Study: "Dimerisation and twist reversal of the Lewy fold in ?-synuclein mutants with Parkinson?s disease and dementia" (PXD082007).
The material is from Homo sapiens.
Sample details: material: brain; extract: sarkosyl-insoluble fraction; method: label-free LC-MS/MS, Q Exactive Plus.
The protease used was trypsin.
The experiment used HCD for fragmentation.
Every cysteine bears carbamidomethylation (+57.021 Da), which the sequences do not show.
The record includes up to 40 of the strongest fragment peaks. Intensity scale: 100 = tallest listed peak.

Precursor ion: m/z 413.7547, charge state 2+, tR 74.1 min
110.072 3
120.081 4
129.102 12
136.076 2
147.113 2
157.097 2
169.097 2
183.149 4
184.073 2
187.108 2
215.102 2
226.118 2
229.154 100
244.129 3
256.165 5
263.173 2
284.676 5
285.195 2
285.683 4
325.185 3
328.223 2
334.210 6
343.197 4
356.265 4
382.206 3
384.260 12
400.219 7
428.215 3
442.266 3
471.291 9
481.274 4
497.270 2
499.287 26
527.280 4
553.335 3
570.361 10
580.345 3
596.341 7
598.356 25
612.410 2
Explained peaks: {"int. GV-CO": 129.10, "int. GV": 157.10, "a2": 187.11, "b2": 215.10, "y2": 229.15, "int. DK": 244.13, "int. GVV": 256.17, "b3-H2O": 325.19, "y3": 328.22, "b3": 343.20, "b4-H2O": 382.21, "int. KGVV": 384.26, "b4": 400.22, "a5": 471.29, "b5-H2O": 481.27, "b5": 499.29, "a6": 570.36, "b6-H2O": 580.35, "b6": 598.36, "y6": 612.41}
Leading candidate: VDKGVVPL (prob. 95%)
Mods: none; Molecular formula: C38H67N9O11; Mass error: -1.4 ppm; Bonds covered: 5 of 7; Neutral mass: 825.495 Da; Stretches of unproven order: V1-D2, P7-L8